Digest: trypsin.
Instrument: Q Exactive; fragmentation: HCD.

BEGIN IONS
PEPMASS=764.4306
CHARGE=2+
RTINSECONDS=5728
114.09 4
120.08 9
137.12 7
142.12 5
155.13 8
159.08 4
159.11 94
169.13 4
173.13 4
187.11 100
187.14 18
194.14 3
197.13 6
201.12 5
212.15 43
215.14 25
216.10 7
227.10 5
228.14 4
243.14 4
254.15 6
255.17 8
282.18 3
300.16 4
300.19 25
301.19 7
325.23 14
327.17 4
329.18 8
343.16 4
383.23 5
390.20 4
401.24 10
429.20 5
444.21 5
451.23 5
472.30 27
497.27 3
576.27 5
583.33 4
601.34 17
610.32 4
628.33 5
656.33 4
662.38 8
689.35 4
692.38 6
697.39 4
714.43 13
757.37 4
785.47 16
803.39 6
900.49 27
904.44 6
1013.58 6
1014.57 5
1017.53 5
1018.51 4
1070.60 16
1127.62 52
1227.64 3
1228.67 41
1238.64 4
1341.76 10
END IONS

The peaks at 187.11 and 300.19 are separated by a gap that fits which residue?
Difference 113.08, in line with leucine or isoleucine (L/I) (residue mass 113.08).

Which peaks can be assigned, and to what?
y1 at 155.13, y2 at 212.15, y3 at 325.23, y4 at 472.30, y5 at 601.34, y6 at 714.43, y7 at 785.47, y8 at 900.49, y9 at 1013.58, y10 at 1070.60, y11 at 1127.62, y12 at 1228.67, y13 at 1341.76, b2 at 187.11, b3 at 300.19, b4 at 401.24, y1-H2O at 137.12, y2-H2O at 194.14, y13-H2O(2+) at 662.38, b3-H2O at 282.18, b4-H2O at 383.23, b6-H2O at 497.27, a2 at 159.11, internal TG at 159.08, internal LT-CO at 187.14, internal LT-H2O at 197.13, internal LT at 215.14, internal TGG at 216.10, internal GGL at 228.14, internal LE at 243.14, internal LDA at 300.16, internal LTGG at 329.18, internal GGLD at 343.16, internal LEF at 390.20, internal DALE at 429.20, imm(F) at 120.08

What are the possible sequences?
* SVLTGGLDALEFIGK(+8.01) | 99%

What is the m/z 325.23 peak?
The peak at m/z 325.23 belongs to y3, i.e. the last 3 residues (IGK), charge 1+.

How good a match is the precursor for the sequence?
The expected m/z is 764.4291, making the error +2.0 ppm.